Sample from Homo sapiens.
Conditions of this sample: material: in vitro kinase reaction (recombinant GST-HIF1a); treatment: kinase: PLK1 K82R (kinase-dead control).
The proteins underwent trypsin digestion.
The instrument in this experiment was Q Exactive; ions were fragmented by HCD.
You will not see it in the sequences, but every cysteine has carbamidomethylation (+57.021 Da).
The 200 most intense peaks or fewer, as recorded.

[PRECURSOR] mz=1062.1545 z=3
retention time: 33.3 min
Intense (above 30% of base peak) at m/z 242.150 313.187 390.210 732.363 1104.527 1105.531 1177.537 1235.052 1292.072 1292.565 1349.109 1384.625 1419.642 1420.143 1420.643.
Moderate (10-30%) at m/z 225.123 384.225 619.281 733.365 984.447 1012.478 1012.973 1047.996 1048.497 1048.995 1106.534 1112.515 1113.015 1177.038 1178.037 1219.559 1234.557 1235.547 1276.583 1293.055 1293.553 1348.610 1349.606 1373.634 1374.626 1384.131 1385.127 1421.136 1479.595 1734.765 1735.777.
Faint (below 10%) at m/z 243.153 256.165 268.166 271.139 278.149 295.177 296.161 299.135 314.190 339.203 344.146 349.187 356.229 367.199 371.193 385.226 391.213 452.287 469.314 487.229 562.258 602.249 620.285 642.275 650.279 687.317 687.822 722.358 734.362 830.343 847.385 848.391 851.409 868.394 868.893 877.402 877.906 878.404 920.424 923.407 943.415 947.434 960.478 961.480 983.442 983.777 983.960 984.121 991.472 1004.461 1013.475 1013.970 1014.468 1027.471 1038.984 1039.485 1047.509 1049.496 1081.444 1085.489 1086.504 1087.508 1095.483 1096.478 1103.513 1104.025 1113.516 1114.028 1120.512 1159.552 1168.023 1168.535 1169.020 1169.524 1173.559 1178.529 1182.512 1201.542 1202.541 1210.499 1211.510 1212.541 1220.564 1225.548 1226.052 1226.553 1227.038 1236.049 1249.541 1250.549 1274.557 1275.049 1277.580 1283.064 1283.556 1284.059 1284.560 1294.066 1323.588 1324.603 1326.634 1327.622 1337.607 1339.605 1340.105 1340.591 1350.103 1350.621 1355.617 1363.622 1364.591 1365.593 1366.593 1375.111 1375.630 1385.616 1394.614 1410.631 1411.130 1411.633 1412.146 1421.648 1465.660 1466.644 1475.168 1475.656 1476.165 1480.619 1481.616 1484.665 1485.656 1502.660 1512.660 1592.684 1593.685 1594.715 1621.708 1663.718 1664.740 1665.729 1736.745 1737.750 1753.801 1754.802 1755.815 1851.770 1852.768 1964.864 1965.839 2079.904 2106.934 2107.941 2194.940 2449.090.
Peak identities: -
ID: unidentified
Observed mass: 3183.442 Da